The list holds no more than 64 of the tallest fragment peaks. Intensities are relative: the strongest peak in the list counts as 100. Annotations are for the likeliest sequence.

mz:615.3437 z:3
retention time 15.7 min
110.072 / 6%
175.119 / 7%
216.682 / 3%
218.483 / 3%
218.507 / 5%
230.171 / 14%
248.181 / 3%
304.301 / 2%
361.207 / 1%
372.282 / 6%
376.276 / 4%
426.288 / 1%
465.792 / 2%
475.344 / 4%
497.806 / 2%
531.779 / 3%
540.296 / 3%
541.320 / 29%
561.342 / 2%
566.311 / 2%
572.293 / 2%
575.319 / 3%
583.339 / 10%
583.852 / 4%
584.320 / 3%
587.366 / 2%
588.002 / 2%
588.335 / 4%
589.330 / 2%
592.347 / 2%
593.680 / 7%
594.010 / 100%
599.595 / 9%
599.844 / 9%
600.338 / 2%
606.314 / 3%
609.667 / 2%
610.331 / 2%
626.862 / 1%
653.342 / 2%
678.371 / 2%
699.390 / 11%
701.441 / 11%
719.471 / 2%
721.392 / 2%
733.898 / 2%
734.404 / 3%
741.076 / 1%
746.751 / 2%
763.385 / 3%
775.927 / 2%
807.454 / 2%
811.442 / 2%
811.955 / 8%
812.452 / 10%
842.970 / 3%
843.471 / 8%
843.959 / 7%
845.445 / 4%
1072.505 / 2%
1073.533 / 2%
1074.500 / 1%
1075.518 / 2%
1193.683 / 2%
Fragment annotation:
376.276: y1 +K(+229.16)
475.344: y2 +V
701.441: y4 +PE
497.806: y6²⁺ +HR
541.320: y7²⁺ +S
734.404: y11²⁺
763.385: b5
572.293: b8²⁺ +SHR
587.366: y3-NH3
426.288: b2-CH4SO
699.390: b5-CH4SO
594.010: prec-CH4SO³⁺
609.667: prec-NH3³⁺
110.072: imm H
230.171: cleaved tag
First choice: (+229.16)-M(+15.99)IASDSHRPEVK(+229.16)
Estimated confidence: secure
Molecular formula: C73[13C]8H136N20[15N]2O24S; Calculated mass: 1843.0028 Da; Error: +3.5 ppm; Matched intensity: 52%; Bonds covered: 6 of 11; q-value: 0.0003; Order not shown by the fragments: I2-D5, H7-R8, P9-E10

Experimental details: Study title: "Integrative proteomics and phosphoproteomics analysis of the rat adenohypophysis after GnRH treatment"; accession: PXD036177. The sample was obtained from Rattus norvegicus. Experimental condition: material: adenohypophysis; multiplexed conditions: negative control and GnRH (gonadorelin) treated. Proteins were subjected to digestion with trypsin. The spectra come from Q Exactive HF, and fragmentation was by HCD.